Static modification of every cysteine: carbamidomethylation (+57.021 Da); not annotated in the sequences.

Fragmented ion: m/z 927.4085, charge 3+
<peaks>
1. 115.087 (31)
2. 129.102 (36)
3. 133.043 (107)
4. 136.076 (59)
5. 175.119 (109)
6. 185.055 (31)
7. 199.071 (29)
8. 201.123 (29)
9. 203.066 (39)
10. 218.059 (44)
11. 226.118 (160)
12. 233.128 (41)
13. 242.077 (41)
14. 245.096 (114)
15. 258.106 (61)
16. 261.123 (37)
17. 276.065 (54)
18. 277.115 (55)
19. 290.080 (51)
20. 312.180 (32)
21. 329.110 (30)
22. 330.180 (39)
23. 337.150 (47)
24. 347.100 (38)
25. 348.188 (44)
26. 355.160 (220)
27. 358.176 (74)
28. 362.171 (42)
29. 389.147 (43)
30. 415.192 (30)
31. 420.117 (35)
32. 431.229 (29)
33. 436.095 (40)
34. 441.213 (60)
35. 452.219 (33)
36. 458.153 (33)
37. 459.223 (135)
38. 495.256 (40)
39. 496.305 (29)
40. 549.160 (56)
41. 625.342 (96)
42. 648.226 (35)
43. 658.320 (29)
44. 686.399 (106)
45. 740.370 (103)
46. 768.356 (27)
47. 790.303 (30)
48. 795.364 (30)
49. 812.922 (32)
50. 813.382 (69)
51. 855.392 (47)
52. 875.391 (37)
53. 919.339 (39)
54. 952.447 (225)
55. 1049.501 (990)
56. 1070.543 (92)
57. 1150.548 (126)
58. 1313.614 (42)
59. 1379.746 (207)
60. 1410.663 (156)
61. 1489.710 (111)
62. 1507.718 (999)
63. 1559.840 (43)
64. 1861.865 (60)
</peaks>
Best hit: DSGCEVAAEPQEPPYTPPDDELAHR
P(correct): 99%
Not ruled out: none found
PTMs: only the fixed ones; Chemical formula: C117H174N32O45S; Precursor error: +0.2 ppm; Share of listed intensity explained: 75%; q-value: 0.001; From protein: La-related protein 6 (LOC118279156, A0A2H1WYA8); Taxon: Spodoptera frugiperda; Stretches of unproven order: D1-S2, G3-C4, P10-E12, E21-A23
Explained peaks: 133.04: Imm-C(cam), 136.08: Imm-Y, 175.12: y1, 185.06: b2-H2O, 203.07: b2, 218.06: int GC, 226.12: int PQ, 233.13: int PY-CO, 242.08: b3-H2O, 261.12: int PY, 290.08: int CE, 312.18: y2, 337.15: int EPQ-H2O, 347.10: int GCE, 355.16: int EPQ, 358.18: int PPY, 362.17: y6-NH3²⁺, 389.15: int CEV, 420.12: b4, 459.22: int PPYT, 549.16: b5, 625.34: y5, 648.23: b6, 740.37: y6, 790.30: b8, 855.39: y7, 919.34: b9, 952.45: y8, 1049.50: y9, 1150.55: y10, 1313.61: y11, 1410.66: y12, 1489.71: y13-H2O, 1507.72: y13, 1861.87: y16

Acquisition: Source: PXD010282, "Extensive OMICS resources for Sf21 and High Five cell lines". The study's record names Spodoptera frugiperda and Trichoplusia ni. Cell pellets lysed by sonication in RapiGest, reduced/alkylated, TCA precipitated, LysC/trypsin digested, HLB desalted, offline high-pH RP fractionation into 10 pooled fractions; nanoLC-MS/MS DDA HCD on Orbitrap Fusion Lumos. Recorded for this sample: strain: Sf21; material: cells; extract: tryptic peptides, high pH reversed-phase prefractionated; method: MaxQuant Andromeda peak list, HCD FTMS. Enzyme: trypsin. Processing: isotope clusters collapsed and converted to charge 1; other peaks left as measured.